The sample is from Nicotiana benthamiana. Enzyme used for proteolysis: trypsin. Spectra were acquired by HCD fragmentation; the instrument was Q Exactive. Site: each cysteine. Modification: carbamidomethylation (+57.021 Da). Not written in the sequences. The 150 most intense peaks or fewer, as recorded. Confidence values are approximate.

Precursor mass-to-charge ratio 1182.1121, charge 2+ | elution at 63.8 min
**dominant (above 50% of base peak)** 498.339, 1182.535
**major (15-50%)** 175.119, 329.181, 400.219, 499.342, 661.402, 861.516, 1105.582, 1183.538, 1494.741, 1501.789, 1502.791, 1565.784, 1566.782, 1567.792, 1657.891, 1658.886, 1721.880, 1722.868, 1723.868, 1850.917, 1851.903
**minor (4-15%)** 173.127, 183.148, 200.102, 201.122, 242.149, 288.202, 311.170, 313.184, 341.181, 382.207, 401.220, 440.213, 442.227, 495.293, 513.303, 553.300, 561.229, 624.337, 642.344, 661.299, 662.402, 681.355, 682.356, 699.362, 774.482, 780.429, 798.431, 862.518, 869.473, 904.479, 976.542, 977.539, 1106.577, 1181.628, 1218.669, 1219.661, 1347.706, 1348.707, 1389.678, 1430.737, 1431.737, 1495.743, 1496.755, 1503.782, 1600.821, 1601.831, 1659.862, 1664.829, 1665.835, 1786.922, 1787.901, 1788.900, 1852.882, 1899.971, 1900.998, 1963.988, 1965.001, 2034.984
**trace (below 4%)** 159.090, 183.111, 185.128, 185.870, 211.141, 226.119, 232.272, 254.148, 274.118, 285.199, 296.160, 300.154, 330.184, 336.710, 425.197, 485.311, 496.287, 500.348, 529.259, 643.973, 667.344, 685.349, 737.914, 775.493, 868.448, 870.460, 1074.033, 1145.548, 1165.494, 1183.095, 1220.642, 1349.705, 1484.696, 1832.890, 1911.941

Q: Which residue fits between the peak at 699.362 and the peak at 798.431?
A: That is a gap of 99.069, so it matches valine (V) (residue mass 99.068).

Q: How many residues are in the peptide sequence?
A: It contains 21 residues.

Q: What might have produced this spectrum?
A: SIQALEGVAM[Oxidation]ELEDSLYPLLR (99%)

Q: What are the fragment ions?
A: 498.339 y4 | 1565.784 y13 | 400.219 b4 | 1721.880 y15 | 1501.789 y13-64 | 1566.782 y13 M+1 | 329.181 b3 | 661.402 y5 | 1502.791 y13-64 M+1 | 1850.917 y16 | 861.516 y7 | 499.342 y4 M+1 | 1494.741 y12 | 1105.582 y9 | 175.119 y1 | 1567.792 y13 M+2 | 976.542 y8 | 1218.669 y10 | 1786.922 y16-64 | 382.207 b4-18 | 1495.743 y12 M+1 | 1347.706 y11 | 513.303 b5 | 862.518 y7 M+1 | 699.362 b7 | 1348.707 y11 M+1 | 201.122 b2 | 200.102 int(QA) | 662.402 y5 M+1 | 495.293 b5-18 | 1503.782 y13-64 M+2 | 173.127 a2 | 681.355 b7-18 | 1106.577 y9 M+1 | 977.539 y8 M+1 | 1664.829 y14 | 642.344 b6 | 780.429 b8-18 | 313.184 int(IQA) | 624.337 b6-18 | 1496.755 y12 M+2 | 288.202 y2 | 774.482 y6 | 401.220 b4 M+1 | 1965.001 y17 M+1 | 1963.988 y17 | 798.431 b8 | 869.473 b9 | 442.227 int(QALE) | 311.170 b3-18 | 242.149 int(IQ) | 1665.835 y14 M+1 | 183.148 int(PL-28) | 682.356 b7-18 M+1 | 1145.548 b11 | 1484.696 b14-18 | 1832.890 y16-18 | 1349.705 y11 M+2 | 183.111 b2-18 | 211.141 int(PL) | 300.154 int(LEG) | 185.128 int(AL) | 330.184 b3 M+1 | 500.348 y4 M+2

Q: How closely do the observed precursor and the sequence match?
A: The calculated m/z comes out at 1182.1118, for an error of +0.3 ppm.